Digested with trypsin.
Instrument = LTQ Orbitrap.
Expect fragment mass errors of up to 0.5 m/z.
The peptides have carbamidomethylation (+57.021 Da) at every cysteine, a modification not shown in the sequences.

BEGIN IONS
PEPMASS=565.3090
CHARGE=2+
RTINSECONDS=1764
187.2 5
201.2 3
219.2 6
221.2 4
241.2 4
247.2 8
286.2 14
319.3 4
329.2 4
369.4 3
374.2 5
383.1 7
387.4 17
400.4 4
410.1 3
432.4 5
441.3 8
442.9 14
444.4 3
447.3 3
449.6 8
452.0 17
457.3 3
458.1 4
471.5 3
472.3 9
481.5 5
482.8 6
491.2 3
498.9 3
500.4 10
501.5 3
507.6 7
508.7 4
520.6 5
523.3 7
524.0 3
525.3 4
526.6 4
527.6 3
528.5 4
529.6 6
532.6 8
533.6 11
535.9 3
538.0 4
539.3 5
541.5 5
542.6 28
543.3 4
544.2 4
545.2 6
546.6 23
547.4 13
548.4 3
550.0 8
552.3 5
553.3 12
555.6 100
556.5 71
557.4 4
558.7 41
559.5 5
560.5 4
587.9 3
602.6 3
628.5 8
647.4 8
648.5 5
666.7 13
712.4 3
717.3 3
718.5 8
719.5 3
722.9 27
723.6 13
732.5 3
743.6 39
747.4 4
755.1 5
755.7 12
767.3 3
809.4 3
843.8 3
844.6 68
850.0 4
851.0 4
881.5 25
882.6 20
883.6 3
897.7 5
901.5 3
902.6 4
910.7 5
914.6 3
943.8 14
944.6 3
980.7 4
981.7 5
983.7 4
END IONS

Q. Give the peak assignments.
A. 319.3 (y3 +ATK) | 432.4 (y4 +L) | 743.6 (y7 +PDV) | 844.6 (y8 +T) | 943.8 (y9 +V) | 472.3 (y9++) | 187.2 (b2 +DA) | 286.2 (b3 +V) | 387.4 (b4 +T) | 983.7 (b10) | 628.5 (y6-H2O) | 369.4 (b4-H2O) | 944.6 (y9 13C)

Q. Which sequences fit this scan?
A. DAVTPDVLATK, probability 95%

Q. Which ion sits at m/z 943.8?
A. The annotation at m/z 943.8 is y9, which stands for the last 9 residues (VTPDVLATK), charge 1+.